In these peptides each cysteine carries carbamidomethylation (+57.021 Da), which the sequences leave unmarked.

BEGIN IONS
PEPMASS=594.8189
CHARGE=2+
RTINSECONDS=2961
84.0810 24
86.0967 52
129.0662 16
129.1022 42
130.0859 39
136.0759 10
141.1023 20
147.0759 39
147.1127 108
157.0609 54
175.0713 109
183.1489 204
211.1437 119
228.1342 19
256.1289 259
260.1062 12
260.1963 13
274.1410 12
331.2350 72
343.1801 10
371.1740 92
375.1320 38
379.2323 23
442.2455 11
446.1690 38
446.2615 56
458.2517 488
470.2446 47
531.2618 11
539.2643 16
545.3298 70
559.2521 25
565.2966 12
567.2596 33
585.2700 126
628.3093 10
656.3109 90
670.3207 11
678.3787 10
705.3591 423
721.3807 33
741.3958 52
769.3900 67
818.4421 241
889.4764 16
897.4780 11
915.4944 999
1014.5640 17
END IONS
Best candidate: SSVPLCVDALK
ID confidence: 99%
Alternative assignments: nothing close
Modifications: only the fixed ones
Calculated mass: 1187.6220 Da
Error: +1.0 ppm
Intensity explained: 91%
Bonds covered: 9 of 10
Protein: COP9 signalosome complex subunit 1 (SMACR_02267, A0A8S8ZEI0)
Position in protein: 50-60
Taxon: Sordaria macrospora
Order not shown by the fragments: none
Assigned peaks:
mz,ion
84.0810,imm(K-NH3)
86.0967,imm(L/I)
129.1022,y1-H2O
130.0859,y1-NH3
147.0759,a2
147.1127,y1
157.0609,b2-H2O
175.0713,b2
183.1489,int. PL-CO
211.1437,int. PL
256.1289,b3-H2O
260.1062,int. CV
260.1963,y2
274.1410,b3
331.2350,y3
371.1740,int. PLC
375.1320,int. CVD
446.1690,int. CVDA
446.2615,y4
458.2517,y8^2
470.2446,int. VPLC
545.3298,y5
585.2700,int. PLCVD
656.3109,int. PLCVDA
705.3591,y6
818.4421,y7
897.4780,y8-H2O
915.4944,y8
1014.5640,y9

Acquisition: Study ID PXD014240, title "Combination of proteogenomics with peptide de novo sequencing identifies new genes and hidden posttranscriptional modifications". Sample source (organism): Sordaria macrospora. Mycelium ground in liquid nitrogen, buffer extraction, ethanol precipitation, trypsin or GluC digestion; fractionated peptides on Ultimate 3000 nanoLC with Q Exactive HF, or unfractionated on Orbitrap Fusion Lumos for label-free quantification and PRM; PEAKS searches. Experimental condition: strain: R19027 (wild type); genotype: wild type; genome: PRJNA391581; material: mycelium; time: 7 days; medium: BMM liquid medium; method: trypsin digestion, pH 8. The sample was digested using trypsin.